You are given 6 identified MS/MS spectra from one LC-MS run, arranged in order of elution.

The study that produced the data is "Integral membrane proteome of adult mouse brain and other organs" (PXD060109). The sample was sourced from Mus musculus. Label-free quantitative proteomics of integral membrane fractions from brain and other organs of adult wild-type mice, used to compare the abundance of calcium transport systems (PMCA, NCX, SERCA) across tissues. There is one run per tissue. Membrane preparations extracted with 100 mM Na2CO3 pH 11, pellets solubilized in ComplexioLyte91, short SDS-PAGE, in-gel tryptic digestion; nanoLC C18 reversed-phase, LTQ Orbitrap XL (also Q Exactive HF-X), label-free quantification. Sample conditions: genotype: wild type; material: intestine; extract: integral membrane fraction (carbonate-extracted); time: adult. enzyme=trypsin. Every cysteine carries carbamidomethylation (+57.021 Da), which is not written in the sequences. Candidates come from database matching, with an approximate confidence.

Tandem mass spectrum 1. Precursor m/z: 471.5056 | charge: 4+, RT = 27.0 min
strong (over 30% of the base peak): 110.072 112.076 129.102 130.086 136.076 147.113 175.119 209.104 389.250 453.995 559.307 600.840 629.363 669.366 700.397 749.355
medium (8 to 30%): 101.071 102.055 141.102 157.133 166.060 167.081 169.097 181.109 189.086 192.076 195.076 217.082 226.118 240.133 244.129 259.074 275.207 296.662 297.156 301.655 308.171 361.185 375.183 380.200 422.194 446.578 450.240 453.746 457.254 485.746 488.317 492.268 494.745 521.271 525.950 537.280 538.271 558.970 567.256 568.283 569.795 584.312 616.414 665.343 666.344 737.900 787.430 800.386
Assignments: 102.06: imm. E, 110.07: imm. H, 175.12: y1, 181.11: a2, 209.10: b2, 308.17: b3, 389.25: y3, 446.58: y11(3+), 453.75: y15(4+), 454.00: y15(4+)+i, 488.32: y4, 492.27: y12(3+), 525.95: y13(3+), 558.97: y14(3+), 559.31: y14(3+)+i, 568.28: b10-NH3(2+), 600.84: y10(2+), 616.41: y5, 669.37: y11(2+), 737.90: y12(2+)
Best match: AHVTHHSRPEDKVTLR (confidence 0.99)

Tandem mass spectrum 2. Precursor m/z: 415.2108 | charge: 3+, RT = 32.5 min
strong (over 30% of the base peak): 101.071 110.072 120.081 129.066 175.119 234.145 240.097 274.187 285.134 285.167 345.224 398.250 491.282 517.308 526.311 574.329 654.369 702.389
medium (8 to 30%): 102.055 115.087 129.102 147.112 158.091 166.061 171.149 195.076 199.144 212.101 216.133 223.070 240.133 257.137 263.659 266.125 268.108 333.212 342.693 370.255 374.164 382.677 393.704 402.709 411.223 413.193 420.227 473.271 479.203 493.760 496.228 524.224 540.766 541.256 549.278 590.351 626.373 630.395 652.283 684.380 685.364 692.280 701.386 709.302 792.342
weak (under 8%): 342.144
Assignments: 101.07: imm. Q, 102.06: a1, 110.07: imm. H, 120.08: imm. F, 158.09: y1-NH3, 175.12: y1, 240.10: b2-H2O, 266.13: int(HQ), 274.19: y2, 285.13: int(FH), 342.69: y7-H2O(2+), 345.22: y3, 411.22: y8-H2O(2+), 413.19: int(QFH), 420.23: y8(2+), 493.76: y9(2+), 517.31: y5, 524.22: b4-H2O, 549.28: y10-NH3(2+), 574.33: y6, 652.28: b5-H2O, 684.38: y7-H2O, 685.36: y7-NH3, 702.39: y7, 709.30: b6-H2O
Best match: EQFHQGTAAVR (confidence 0.99)
Probable co-eluting peptide: RQLQQVGTVSK (3+, m/z 415.24): 147.11: y1, 234.15: y2, 285.17: b2, 333.21: y3, 398.25: b3, 491.28: y5, 526.31: b4, 590.35: y6, 654.37: b5

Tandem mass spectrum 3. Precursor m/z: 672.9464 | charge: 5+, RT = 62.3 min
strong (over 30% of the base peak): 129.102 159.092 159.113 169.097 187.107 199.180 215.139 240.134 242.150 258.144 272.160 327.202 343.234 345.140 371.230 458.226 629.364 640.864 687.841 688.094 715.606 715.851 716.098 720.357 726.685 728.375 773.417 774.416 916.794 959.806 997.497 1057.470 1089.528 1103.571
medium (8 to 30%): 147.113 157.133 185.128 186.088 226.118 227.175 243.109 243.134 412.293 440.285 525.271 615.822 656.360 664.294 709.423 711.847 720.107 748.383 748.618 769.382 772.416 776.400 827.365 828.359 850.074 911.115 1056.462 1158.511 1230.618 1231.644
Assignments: 129.10: y1-H2O, 147.11: y1, 159.11: a2, 169.10: b2-H2O, 187.11: b2, 240.13: b3-H2O, 258.14: b3, 272.16: int(SAL), 343.23: a4, 371.23: b4, 615.82: y11(2+), 640.86: b12(2+), 726.69: y20(3+), 728.38: y13(2+), 769.38: y21(3+), 850.07: y23(3+), 916.79: y25(3+), 959.81: y26(3+), 997.50: y27(3+), 1089.53: y20(2+), 1230.62: y11
Best match: VSALIESLNQKPQSTGDHPQPTDTTHTTTKK (confidence 0.90)

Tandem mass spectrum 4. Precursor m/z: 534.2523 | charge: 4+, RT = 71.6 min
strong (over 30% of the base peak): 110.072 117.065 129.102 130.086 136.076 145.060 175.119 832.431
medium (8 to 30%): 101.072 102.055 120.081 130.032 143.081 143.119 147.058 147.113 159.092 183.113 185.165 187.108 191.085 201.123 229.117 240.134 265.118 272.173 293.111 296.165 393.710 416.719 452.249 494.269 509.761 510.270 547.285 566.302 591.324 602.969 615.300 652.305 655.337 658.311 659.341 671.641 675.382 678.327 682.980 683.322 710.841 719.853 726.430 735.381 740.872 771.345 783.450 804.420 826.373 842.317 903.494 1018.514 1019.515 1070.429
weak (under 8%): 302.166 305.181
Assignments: 101.07: imm. Q, 102.06: imm. E, 110.07: imm. H, 117.07: a2, 129.10: y1-H2O, 130.09: y1-NH3, 136.08: imm. Y, 145.06: b2, 147.11: y1, 159.09: imm. W, 201.12: y2-NH3, 229.12: int(LD), 305.18: y3, 393.71: y7-H2O(2+), 452.25: y8(2+), 509.76: y9(2+), 547.29: y5, 566.30: y10(2+), 659.34: y11(2+), 675.38: y6, 682.98: y17(3+), 740.87: y12(2+), 804.42: y7, 903.49: y8, 1018.51: y9, 1019.52: y9+i
Best match: SGQEDHYWLDVEKNQSAK (confidence 0.99)
Probable co-eluting peptide: YNDQHIPGSPFTAR (3+, m/z 534.93): 175.12: y1, 494.27: y4, 591.32: y5, 735.38: y7, 771.35: b6, 832.43: y8

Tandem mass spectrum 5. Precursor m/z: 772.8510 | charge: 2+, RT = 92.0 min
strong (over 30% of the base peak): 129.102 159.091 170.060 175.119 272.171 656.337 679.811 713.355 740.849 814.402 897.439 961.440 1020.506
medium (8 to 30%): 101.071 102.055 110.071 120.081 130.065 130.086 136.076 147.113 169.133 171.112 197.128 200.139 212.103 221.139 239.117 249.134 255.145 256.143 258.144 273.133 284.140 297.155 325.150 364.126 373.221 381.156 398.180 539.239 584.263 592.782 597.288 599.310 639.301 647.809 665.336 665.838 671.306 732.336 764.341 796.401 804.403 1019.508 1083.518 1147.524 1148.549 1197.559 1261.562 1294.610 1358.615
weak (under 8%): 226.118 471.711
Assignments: 102.06: imm. E, 159.09: imm. W, 175.12: y1, 212.10: int(PN), 255.15: y2-NH3, 256.14: a2, 272.17: y2, 284.14: b2, 373.22: y3, 381.16: b3-NH3, 398.18: b3, 584.26: b4, 599.31: y5, 639.30: y6-NH3, 647.81: y12-CH4SO(2+), 656.34: y6, 671.31: y12-NH3(2+), 679.81: y12(2+), 713.36: y7, 740.85: precursor-CH4SO(2+), 764.34: precursor-NH3(2+), 796.40: y8-H2O, 814.40: y8, 897.44: y9-CH4SO, 961.44: y9, 1083.52: y10-CH4SO, 1147.52: y10, 1197.56: y11-CH4SO, 1261.56: y11, 1294.61: y12-CH4SO, 1358.62: y12
Best match: WPNWM(+15.99)TGGPETPR (confidence 0.99)

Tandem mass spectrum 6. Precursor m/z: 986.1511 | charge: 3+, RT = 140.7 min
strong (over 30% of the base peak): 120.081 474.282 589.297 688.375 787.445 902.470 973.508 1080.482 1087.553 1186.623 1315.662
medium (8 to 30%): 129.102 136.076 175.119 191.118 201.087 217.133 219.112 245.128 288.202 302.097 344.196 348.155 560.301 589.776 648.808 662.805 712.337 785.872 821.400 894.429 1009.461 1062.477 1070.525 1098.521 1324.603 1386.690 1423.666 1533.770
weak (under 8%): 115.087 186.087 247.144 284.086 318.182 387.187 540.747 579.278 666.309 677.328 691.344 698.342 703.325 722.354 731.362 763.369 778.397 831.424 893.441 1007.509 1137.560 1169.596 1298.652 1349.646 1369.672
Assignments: 120.08: imm. F, 136.08: imm. Y, 175.12: y1, 186.09: int(NA), 191.12: int(FA-CO), 201.09: int(AE), 217.13: int(PF-CO), 219.11: int(FA), 245.13: int(PF), 247.14: int(FV), 284.09: b3-H2O, 288.20: y2, 302.10: b3, 318.18: int(VFA), 344.20: int(PFV), 348.16: int(FAE), 474.28: y3, 540.75: b10(2+), 662.81: b12(2+), 688.38: y5, 691.34: int(PFVFAE), 703.33: b13-H2O(2+), 712.34: b13(2+), 731.36: b7, 785.87: b14(2+), 787.45: y6, 821.40: b15(2+), 894.43: b8, 902.47: y7, 973.51: y8, 1062.48: b10-H2O, 1070.53: y9-NH3, 1080.48: b10, 1087.55: y9, 1169.60: y10-NH3, 1186.62: y10, 1315.66: y11, 1324.60: b12, 1369.67: y12-NH3, 1386.69: y12, 1423.67: b13, 1533.77: y13
Best match: EGDLSTKYDAPFVFAEVNADVVDWIR (confidence 0.99)